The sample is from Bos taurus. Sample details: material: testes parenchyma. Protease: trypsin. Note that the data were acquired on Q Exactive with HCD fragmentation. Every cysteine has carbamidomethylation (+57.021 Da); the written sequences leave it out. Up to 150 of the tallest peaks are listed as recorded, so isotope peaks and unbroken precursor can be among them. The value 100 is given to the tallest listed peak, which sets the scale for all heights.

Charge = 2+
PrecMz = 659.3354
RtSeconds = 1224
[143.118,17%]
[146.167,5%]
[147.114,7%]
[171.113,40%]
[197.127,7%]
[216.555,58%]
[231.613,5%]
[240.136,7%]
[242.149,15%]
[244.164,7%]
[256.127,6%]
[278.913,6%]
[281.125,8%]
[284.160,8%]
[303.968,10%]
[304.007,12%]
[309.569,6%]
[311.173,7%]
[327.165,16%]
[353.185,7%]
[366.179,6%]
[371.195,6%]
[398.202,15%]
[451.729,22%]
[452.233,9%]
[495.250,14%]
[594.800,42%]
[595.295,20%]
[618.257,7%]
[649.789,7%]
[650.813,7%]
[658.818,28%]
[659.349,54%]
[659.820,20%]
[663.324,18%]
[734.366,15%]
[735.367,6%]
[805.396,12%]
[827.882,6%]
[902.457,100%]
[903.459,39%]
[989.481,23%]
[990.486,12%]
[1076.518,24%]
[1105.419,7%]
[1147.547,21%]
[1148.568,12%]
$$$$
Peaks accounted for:
* 147.11 = y1 +K
* 663.32 = y6
* 734.37 = y7 +A
* 805.40 = y8 +A
* 902.46 = y9 +P
* 451.73 = y9++
* 989.48 = y10 +S
* 495.25 = y10++
* 1076.52 = y11 +S
* 1147.55 = y12 +A
* 171.11 = b2 +VA
* 242.15 = b3 +A
* 311.17 = b4-H2O
* 398.20 = b5-H2O
* 143.12 = a2
* 650.81 = prec-NH3++
* 256.13 = int SPA
* 327.17 = int SPAA
* 452.23 = y9++ iso1
* 735.37 = y7 iso1
* 903.46 = y9 iso1
* 990.49 = y10 iso1
Peptide: VAASSPAASNSEVK, 99%
Formula: C54H92N16O22 | Error: -0.7 ppm | Intensity explained: 56% | Bonds covered: 8 of 13 | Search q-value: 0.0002 | Protein's organism: Bos taurus | Residues the ladder does not order: V1-A2, S9-V13